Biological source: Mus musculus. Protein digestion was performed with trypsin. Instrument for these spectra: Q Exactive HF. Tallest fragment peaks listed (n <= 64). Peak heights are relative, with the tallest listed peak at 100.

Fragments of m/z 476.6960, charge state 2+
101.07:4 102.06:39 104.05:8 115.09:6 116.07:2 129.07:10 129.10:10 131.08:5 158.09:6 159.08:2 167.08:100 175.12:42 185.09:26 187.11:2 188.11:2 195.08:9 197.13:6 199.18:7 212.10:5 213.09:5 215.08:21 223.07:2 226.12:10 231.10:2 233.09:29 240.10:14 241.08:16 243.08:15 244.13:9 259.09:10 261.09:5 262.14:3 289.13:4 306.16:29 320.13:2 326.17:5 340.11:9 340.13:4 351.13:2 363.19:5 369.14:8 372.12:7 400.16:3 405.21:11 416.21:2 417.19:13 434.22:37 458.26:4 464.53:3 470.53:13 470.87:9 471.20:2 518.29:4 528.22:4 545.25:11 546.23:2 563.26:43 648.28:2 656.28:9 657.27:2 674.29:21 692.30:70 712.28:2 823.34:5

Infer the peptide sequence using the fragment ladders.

The precursor appears at m/z 476.6960 with charge 2+; its neutral mass is 951.377 Da.

y series (read from the C-terminus; start 19.018, water plus a proton):
y1 175.12: +156.10 = R
y2 306.16: +131.04 = M
y3 434.22: +128.06 = Q
y4 563.26: +129.04 = E
y5 692.30: +129.04 = E
y6 823.34: +131.04 = M
What is left from the last y ion to MH+: 129.04 = E

We match the spectrum to EMEEQMR, calculated mass 951.379 Da.

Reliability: near certain, 99%
Assignments: 101.07 immonium Q, 102.06 a1, 104.05 immonium M, 158.09 y1-NH3, 175.12 y1, 231.10 internal EE-CO, 233.09 a2, 241.08 internal EE-H2O, 243.08 b2-H2O, 259.09 internal EE, 261.09 b2, 289.13 y2-NH3, 306.16 y2, 372.12 b3-H2O, 416.21 y3-H2O, 417.19 y3-NH3, 434.22 y3, 545.25 y4-H2O, 546.23 y4-NH3, 563.26 y4, 674.29 y5-H2O, 692.30 y5, 823.34 y6